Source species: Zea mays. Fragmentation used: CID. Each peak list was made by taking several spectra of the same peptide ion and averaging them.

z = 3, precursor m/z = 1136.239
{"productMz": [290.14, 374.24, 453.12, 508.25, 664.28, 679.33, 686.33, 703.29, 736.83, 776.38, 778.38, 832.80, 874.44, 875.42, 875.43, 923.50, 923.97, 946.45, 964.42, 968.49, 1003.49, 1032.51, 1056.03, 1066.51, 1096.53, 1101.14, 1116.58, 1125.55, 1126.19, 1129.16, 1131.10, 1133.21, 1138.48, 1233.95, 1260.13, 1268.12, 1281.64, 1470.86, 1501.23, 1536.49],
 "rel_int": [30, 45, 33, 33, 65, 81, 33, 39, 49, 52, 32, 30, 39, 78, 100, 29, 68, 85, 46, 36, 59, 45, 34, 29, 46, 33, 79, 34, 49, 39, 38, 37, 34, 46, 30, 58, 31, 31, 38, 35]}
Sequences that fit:
1. GELESFLVQITADIFTVADPLDGSGSGGGALVDR (low)
Peak assignments:
- y(2), 290.14
- y(12)-NH3²⁺, 508.25
- y(15)²⁺, 679.33
- y(16)²⁺, 736.83
- b(7), 776.38
- b(8), 875.43
- b(9), 1003.49
- y(12), 1032.51
- b(10), 1116.58